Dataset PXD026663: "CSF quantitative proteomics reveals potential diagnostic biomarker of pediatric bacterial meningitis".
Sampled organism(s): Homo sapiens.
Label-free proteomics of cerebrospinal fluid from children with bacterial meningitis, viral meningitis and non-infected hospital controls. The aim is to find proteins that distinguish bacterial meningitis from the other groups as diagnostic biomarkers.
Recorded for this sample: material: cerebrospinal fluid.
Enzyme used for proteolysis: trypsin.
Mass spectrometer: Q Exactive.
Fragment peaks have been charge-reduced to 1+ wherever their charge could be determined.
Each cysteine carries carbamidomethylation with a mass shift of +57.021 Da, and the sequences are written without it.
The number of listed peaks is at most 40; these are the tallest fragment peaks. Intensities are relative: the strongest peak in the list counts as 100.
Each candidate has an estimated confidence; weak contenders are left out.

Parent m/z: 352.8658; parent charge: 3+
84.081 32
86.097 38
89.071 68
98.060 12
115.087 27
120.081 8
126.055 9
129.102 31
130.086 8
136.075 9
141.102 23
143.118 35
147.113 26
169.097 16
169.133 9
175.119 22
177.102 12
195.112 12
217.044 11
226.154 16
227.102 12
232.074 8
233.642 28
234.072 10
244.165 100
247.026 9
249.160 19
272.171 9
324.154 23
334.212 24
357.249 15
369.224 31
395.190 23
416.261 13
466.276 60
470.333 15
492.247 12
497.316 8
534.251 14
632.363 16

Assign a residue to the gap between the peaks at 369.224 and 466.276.
With a residue mass of 97.053, proline (P) matches the gap of 97.052.

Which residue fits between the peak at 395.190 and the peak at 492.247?
gap=97.057; residue=proline (P); residue mass=97.053

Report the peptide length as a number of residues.
10 residues long.

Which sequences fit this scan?
APPEPVPPPR (confidence 0.99)

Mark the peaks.
141.102 (a2), 169.097 (b2), 175.119 (y1), 233.642 (y4²⁺), 272.171 (y2), 324.154 (int. PPE), 369.224 (y3), 395.190 (b4), 466.276 (y4), 492.247 (b5)

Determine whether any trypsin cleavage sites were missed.
Missed cleavages: none.

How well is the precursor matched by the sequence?
Calculated m/z: 352.8661; error: -0.8 ppm.

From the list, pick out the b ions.
b2, b4 and b5.